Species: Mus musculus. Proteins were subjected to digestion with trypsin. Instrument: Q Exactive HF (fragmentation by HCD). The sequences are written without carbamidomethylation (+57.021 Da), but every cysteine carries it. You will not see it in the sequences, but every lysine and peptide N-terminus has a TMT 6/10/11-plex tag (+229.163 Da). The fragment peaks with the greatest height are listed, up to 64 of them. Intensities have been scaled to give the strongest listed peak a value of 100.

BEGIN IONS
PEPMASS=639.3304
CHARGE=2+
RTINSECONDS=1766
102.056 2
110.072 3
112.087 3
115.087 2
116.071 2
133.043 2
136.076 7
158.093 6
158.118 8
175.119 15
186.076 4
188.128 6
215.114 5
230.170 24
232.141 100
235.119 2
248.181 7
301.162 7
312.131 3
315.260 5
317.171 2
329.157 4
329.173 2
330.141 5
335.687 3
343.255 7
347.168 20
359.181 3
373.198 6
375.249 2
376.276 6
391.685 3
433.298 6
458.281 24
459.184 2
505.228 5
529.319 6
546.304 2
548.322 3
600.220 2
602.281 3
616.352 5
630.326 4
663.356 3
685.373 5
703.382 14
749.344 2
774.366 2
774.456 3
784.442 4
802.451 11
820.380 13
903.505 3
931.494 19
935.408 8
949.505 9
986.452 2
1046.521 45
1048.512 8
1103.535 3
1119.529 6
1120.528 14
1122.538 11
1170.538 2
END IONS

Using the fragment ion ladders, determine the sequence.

The precursor ion at m/z 639.3304 carries charge 2+, so its neutral mass is 1276.646 Da.

y series read C-terminus first; origin at water plus a proton (19.018):
y1 175.119: +156.101 = R
y2 232.141: +57.022 = G
y3 347.168: +115.027 = possibly D
y 749.344: +402.176 = residues not identified by this step
y 820.380: +71.036 = A
y 935.408: +115.028 = D
End of the y ladder to MH+: 342.25 = L/I with the terminal +229.16

We read the b series from the N-terminus, starting from a proton (1.007):
b1 343.255: +342.248 = L/I with the terminal +229.16
b2 458.281: +115.026 = D
b3 529.319: +71.038 = A
b4 616.352: +87.033 = S
b5 703.382: +87.030 = S
b6 802.451: +99.069 = V
b7 931.494: +129.043 = E
b8 1046.521: +115.027 = possibly D
b9 1103.535: +57.014 = G
Beyond the last b ion, up to the whole peptide (MH+, less water): 156.11 = R

What the steps support is LDASSVE<115.027>GR; they leave the rest open. L is written for L/I.

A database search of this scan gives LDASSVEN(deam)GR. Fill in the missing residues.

The gap of 115.027 is N(deam), calculated 115.027.
Whole peptide: calculated 1276.646 Da, measured 1276.646.

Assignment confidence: 99%
Peak assignments: immonium E at 102.056, immonium R-17 at 112.087, y1-17 at 158.093, y1 at 175.119, y2-17 at 215.114, tag ion at 230.170, y2 at 232.141, a1 at 315.260, y3-18 at 329.157, y3-17 at 330.141, b1 at 343.255, y3 at 347.168, b2 at 458.281, y4-17 at 459.184, b3 at 529.319, b4 at 616.352, precursor-18^2+ at 630.326, b5-18 at 685.373, b5 at 703.382, y7 at 749.344, a6 at 774.456, b6-18 at 784.442, b6 at 802.451, y8 at 820.380, a7 at 903.505, b7 at 931.494, y9 at 935.408, b8 at 1046.521, b9 at 1103.535